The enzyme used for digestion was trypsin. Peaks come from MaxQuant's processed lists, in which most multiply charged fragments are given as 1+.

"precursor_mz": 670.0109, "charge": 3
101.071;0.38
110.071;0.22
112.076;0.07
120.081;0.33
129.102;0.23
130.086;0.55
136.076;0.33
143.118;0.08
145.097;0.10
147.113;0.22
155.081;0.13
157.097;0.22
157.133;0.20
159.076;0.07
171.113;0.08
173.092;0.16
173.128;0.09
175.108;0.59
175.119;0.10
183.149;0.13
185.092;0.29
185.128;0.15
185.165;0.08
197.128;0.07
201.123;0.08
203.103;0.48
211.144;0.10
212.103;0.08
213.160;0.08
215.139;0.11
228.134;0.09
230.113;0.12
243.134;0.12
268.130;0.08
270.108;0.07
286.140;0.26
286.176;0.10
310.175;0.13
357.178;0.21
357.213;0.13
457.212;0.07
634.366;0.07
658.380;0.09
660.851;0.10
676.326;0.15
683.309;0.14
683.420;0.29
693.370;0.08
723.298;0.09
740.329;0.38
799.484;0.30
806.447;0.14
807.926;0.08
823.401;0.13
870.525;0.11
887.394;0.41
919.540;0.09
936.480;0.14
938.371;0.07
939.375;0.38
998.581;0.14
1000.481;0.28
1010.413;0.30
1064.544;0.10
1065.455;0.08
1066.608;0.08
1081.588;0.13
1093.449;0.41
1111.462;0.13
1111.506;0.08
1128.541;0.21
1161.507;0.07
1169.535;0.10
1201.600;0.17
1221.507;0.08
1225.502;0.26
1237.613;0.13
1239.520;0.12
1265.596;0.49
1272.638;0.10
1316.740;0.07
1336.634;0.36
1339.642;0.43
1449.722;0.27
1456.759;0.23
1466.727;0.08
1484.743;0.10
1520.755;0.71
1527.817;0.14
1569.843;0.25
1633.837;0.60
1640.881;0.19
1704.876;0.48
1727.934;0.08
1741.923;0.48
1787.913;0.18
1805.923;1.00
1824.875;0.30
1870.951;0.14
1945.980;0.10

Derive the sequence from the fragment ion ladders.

The neutral mass of the precursor (m/z 670.0109, 3+) is 2007.011 Da.

y ions, from the C-terminus, starting at water plus a proton (19.018):
y1 147.113: +128.095 = K
y2 310.175: +163.062 = Y
y3 457.212: +147.037 = M(+15.99)
y5 683.309: +226.097 = a gap that fits E + P (order open)
y6 740.329: +57.020 = G
y7 887.394: +147.065 = F
y8 1000.481: +113.087 = L/I
y9 1128.541: +128.060 = Q
y10 1265.596: +137.055 = H
y11 1336.634: +71.038 = A
y12 1449.722: +113.088 = L/I
y13 1520.755: +71.033 = A
y14 1633.837: +113.082 = L/I
y15 1704.876: +71.039 = A
y16 1805.923: +101.047 = T
Remaining mass between the last y ion and MH+: 202.10 = a gap that fits A + M, or T + T (order open)

Sequence with mass gaps: <202.10>TALALAHQLFG<226.097>M[Oxidation]YK. Leu and Ile weigh the same, so both are written L.

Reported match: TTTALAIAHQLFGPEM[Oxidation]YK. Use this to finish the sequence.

202.10 = TT (calculated 202.095)
226.097 = PE (calculated 226.095)
Calculated mass 2007.014 Da; observed 2007.011 Da.

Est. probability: 99%
Explained peaks: 101.07: imm. Q, 110.07: imm. H, 120.08: imm. F, 129.10: y1-H2O, 130.09: y1-NH3, 136.08: imm. Y, 145.10: TA-CO internal, 147.11: y1, 155.08: GP internal, 157.13: AL-CO internal, 173.09: TA internal, 175.11: a2, 185.09: b2-H2O, 185.13: AL internal, 203.10: b2, 286.14: b3-H2O, 286.18: TAL internal, 310.18: y2, 357.18: b4-H2O, 357.21: TALA internal, 457.21: y3, 676.33: y6-CH4SO, 683.31: y5, 723.30: y6-NH3, 740.33: y6, 823.40: y7-CH4SO, 887.39: y7, 936.48: y8-CH4SO, 1000.48: y8, 1064.54: y9-CH4SO, 1111.51: y9-NH3, 1128.54: y9, 1201.60: y10-CH4SO, 1265.60: y10, 1272.64: y11-CH4SO, 1336.63: y11, 1449.72: y12, 1456.76: y13-CH4SO, 1520.76: y13, 1569.84: y14-CH4SO, 1633.84: y14, 1640.88: y15-CH4SO, 1704.88: y15, 1741.92: y16-CH4SO, 1787.91: y16-H2O, 1805.92: y16